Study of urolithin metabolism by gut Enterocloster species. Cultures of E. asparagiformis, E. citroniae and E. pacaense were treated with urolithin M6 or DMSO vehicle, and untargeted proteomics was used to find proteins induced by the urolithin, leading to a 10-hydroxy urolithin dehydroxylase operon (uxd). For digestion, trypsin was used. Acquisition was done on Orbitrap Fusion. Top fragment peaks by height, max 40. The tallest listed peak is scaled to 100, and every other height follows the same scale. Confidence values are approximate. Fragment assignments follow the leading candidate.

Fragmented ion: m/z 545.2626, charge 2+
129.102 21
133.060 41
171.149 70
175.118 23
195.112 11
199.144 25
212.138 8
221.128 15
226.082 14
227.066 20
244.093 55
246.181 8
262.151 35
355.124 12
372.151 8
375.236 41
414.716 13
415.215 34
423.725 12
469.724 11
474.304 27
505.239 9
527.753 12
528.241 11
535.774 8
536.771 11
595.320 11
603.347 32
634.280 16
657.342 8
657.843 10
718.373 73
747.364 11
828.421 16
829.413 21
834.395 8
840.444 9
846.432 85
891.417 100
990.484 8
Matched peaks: 846.432 -> y7; 718.373 -> y6; 244.093 -> b2; 375.236 -> y3; 262.151 -> y2; 603.347 -> y5; 474.304 -> y4; 175.118 -> y1; 829.413 -> y7-NH3; 227.066 -> b2-NH3; 828.421 -> y7-H2O; 226.082 -> b2-H2O; 414.716 -> y7-H2O++; 355.124 -> b3-NH3; 372.151 -> b3
Interpretation: DQQDEVISR (high)
Modified residues: none | Protein: Glycine radical domain protein (CLOSTASPAR_00067, C0CSX3) | Position in protein: 67-75 | Species: [Clostridium] asparagiforme | Observed mass: 1088.511 Da
Another precursor seems to contribute: VVGSLENTDR/2 at m/z 545.28, with 199.144 -> b2; 505.239 -> y4; 634.280 -> y5; 747.364 -> y6; 834.395 -> y7; 891.417 -> y8; 990.484 -> y9